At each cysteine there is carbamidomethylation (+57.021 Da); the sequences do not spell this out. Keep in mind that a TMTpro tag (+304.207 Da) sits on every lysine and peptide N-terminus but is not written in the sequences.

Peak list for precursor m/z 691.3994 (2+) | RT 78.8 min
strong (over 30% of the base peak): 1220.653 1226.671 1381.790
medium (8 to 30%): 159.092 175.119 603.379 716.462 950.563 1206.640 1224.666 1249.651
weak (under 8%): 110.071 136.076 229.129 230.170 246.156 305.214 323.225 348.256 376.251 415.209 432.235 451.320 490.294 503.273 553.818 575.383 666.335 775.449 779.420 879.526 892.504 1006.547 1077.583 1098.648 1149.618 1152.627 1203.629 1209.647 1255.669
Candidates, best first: {"ANILYAWAR": "99%"}
Formula: C59[13C]7H101N15[15N]2O15
Monoisotopic mass: 1380.7839 Da
Share of listed intensity explained: 39%
Protein match: Peptidylglycine alpha-amidating monooxygenase (Pam, P14925)
Location: 135-143
Organism: Rattus norvegicus
Order not fixed by the main ion series: none
Identified fragments: 136.076 imm(Y), 159.092 imm(W), 175.119 y1, 229.129 y2-NH3, 246.156 y2, 305.214 intact tag, 348.256 a1, 376.251 b1, 415.209 y3-NH3, 432.235 y3, 490.294 b2, 503.273 y4, 575.383 a3, 603.379 b3, 666.335 y5, 716.462 b4, 779.420 y6, 879.526 b5, 892.504 y7, 950.563 b6, 1006.547 y8, 1381.790 precursor

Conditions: Source organism: Rattus norvegicus. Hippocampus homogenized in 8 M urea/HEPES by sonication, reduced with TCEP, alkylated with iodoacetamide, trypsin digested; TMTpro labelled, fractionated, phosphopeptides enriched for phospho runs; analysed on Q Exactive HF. The sample: material: hippocampus; time: young adult (8 weeks old at start); tmt mix: ethanol gavage and water gavage rats; fraction: 21. The peptides come from proteins digested with trypsin. For these measurements the instrument was Q Exactive HF.